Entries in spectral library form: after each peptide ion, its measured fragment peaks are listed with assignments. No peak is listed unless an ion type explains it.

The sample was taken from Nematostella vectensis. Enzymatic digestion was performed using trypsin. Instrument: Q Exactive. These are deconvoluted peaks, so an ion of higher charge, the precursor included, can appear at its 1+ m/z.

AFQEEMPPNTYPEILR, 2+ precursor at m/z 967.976
136.076 1 imm. Y
175.119 3 y1
191.118 2 a2
219.113 1 b2
258.109 4 internal QE
276.135 4 internal FQ
347.172 4 b3
387.150 5 internal QEE
405.177 1 internal FQE
476.214 3 b4
587.244 1 b5-H2O
605.257 8 b5
627.383 9 y5
790.445 3 y6
891.490 1 y7
959.464 2 prec-NH3++
1102.591 7 y9
1182.617 3 y10-NH3
1199.641 100 y10
1330.683 11 y11
1459.724 2 y12
1588.761 2 y13
How sure: 90%

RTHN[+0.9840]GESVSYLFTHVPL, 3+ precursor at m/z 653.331
136.076 100 imm. Y
229.154 79 y2
338.182 13 internal THV
348.657 20 b6++
386.181 22 internal FTH
395.215 20 b3
510.242 36 b4
557.748 20 b10-H2O++
623.297 19 b11++
696.305 6 b6
738.345 17 b13-H2O++
765.326 60 b7-H2O
783.338 58 b7
806.879 14 b14-H2O++
854.413 6 a8
864.395 25 b8-H2O
882.414 18 b8
951.424 78 b9-H2O
969.440 10 b9
1132.505 19 b10
1392.649 12 b12
1475.700 12 b13-H2O
1630.760 11 b14
1729.827 9 b15
How sure: 99%

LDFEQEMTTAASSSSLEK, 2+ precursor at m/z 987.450
147.112 23 y1
155.081 9 internal TA-H2O
173.093 4 internal TA
201.123 17 a2
215.138 8 internal LE-CO
229.118 28 b2
235.108 5 internal DF-CO
240.098 10 internal EQ-H2O
243.134 6 internal LE
258.108 27 internal EQ
258.146 17 y2-H2O
263.103 9 internal DF
276.156 10 y2
277.117 33 internal FE
369.137 5 internal EQE-H2O
376.186 24 b3
387.151 8 internal EQE
389.147 9 internal QEM
389.239 8 y3
392.144 15 internal DFE
405.176 26 internal FEQ
476.271 8 y4
505.233 18 b4
520.207 7 internal DFEQ
534.218 13 internal FEQE
563.302 19 y5
615.283 5 b5-H2O
616.263 6 b5-NH3
633.285 10 b5
650.336 28 y6
737.368 55 y7
808.404 66 y8
879.437 64 y9
980.495 50 y10
1063.526 6 y11-H2O
1081.536 100 y11
1194.565 8 y12-H2O
1212.574 62 y12
1341.619 68 y13
1469.683 23 y14
1598.707 7 y15
How sure: 99%

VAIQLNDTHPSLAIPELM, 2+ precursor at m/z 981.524
150.058 4 y1
171.113 4 b2
199.108 22 internal PE-CO
201.125 3 internal SL
227.103 80 internal PE
242.150 9 internal IQ
263.142 20 y2
284.198 2 b3
340.187 47 internal IPE
369.212 2 internal PSLA
412.256 4 b4
471.227 3 y4-H2O
489.238 81 y4
602.315 2 y5
964.527 3 a9
970.529 2 y9
975.494 2 b9-NH3
992.507 22 b9
1190.612 3 y11-H2O
1289.679 6 b12
1343.689 2 b13-NH3
1360.725 51 b13
1473.807 100 b14
How sure: 99%

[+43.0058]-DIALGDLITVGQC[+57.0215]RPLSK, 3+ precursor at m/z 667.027
147.113 5 y1
157.133 8 internal IA-CO
159.040 3 b1
171.113 2 internal LG
173.129 7 internal TV-CO
183.112 7 internal TV-H2O
185.129 6 internal IA
197.129 3 internal IT-H2O
199.180 3 internal LI-CO
201.123 27 internal TV
215.139 5 internal IT
227.175 3 internal LI
229.118 26 internal DL
234.145 5 y2
244.129 9 a2
272.124 82 b2
286.139 24 internal LGD
342.203 5 internal DLI
343.161 62 b3
357.175 6 internal ALGD
371.230 8 internal ITVG
399.224 10 internal LGDL
444.282 7 y4
456.240 6 b4
743.909 6 y13++
760.414 8 y6
888.471 8 y7
928.472 3 y8-NH3
945.492 65 y8
1044.561 26 y9
1128.580 3 y10-NH3
1145.608 82 y10
1258.694 26 y11
1371.779 19 y12
1525.812 3 y14-H2O
1543.824 100 y14
1638.892 5 y15-H2O
1656.908 63 y15
1727.943 56 y16
How sure: 90%